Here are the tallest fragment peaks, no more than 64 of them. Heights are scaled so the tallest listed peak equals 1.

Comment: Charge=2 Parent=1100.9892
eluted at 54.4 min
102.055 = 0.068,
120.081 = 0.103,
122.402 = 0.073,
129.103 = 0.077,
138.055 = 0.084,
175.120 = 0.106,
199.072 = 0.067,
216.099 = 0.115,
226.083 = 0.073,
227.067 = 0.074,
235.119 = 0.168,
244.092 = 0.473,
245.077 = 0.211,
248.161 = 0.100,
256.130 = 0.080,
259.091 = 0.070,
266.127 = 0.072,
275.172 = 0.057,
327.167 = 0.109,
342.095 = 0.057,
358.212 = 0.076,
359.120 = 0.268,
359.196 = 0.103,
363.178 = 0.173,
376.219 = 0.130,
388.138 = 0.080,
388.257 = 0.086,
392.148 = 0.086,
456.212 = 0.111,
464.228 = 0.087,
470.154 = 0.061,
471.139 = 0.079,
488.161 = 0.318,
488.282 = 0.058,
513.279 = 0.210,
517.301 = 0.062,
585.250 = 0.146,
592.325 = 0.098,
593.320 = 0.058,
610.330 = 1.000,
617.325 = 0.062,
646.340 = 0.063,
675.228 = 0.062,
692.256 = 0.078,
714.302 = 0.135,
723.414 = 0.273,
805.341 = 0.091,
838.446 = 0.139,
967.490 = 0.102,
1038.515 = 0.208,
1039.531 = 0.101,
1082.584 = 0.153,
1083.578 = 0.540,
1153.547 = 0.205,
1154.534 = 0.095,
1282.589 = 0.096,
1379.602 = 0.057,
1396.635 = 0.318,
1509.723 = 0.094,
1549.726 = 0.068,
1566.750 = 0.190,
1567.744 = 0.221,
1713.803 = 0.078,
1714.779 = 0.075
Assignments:
- imm. E, 102.06
- imm. F, 120.08
- y1-H2O, 129.10
- a2, 216.10
- b2-H2O, 226.08
- b2-NH3, 227.07
- PH internal, 235.12
- b2, 244.09
- ED internal, 245.08
- y2, 248.16
- HQ internal, 266.13
- b3-NH3, 342.10
- y3-H2O, 358.21
- b3, 359.12
- y3-NH3, 359.20
- PHQ internal, 363.18
- y3, 376.22
- DEF internal, 392.15
- PHQT internal, 464.23
- b4-H2O, 470.15
- b4-NH3, 471.14
- b4, 488.16
- y4, 513.28
- y5-H2O, 592.33
- y5, 610.33
- b6-NH3, 675.23
- b6, 692.26
- y6, 723.41
- b7, 805.34
- y7, 838.45
- y8, 967.49
- y9, 1038.52
- y10, 1153.55
- y11, 1282.59
- y12-NH3, 1379.60
- y12, 1396.64
- y13, 1509.72
- y14-NH3, 1549.73
- y14, 1566.75
- y14 isotope, 1567.74
- y15, 1713.80
Best match: NEDEFGLNEDAEDLPHQTK
Estimated confidence: firm
Other contenders: none in contention
Elemental formula: C92H137N25O38
Calculated mass: 2199.9556 Da
Precursor mass error: +3.7 ppm
Bonds covered: 16 of 18
Protein's organism: Homo sapiens
Neutral mass: 2199.964 Da
Order not fixed by the main ion series: N1-E2, T18-K19

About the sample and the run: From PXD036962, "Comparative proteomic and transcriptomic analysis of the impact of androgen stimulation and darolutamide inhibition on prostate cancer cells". The sample was taken from Homo sapiens. Recorded for this sample: strain: VCaP; material: prostate cancer cell line. The peptides come from proteins digested with trypsin. Data were collected with HCD fragmentation on Q Exactive Plus.